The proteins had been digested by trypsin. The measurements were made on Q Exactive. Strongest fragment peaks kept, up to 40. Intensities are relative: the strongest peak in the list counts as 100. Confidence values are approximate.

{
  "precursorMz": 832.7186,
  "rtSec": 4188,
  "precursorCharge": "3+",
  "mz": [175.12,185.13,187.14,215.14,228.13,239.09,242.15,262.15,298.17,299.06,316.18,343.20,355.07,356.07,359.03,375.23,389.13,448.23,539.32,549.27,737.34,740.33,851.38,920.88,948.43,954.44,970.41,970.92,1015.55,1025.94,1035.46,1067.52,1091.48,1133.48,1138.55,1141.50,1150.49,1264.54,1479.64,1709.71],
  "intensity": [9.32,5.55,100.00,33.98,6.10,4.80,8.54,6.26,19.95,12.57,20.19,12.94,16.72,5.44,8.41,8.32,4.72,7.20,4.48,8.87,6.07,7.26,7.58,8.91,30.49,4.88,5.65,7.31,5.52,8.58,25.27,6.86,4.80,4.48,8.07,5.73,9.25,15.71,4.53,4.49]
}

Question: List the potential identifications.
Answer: TITLQVMDDSKNDSPNGMTWSR [very strong, 99%]

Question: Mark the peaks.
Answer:
y(1)	175.12
y(2)	262.15
y(3)	448.23
y(4)	549.27
y(6)	737.34
y(7)	851.38
y(8)	948.43
y(9)	1035.46
y(10)	1150.49
y(11)	1264.54
y(13)^2	740.33
y(15)	1709.71
y(16)^2	920.88
y(17)^2	970.41
y(20)^2	1141.50
b(2)	215.14
b(3)	316.18
y(18)-NH3^2	1025.94
b(3)-H2O	298.17
b(5)-H2O	539.32
a(2)	187.14
internal-QV	228.13
internal-LQ	242.15
internal-TLQ	343.20
y(17)^2+i	970.92

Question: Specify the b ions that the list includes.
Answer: b2 and b3.

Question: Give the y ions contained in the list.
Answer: y1, y2, y3, y4, y6, y7, y8, y9, y10, y11, y13, y15, y16, y17 and y20.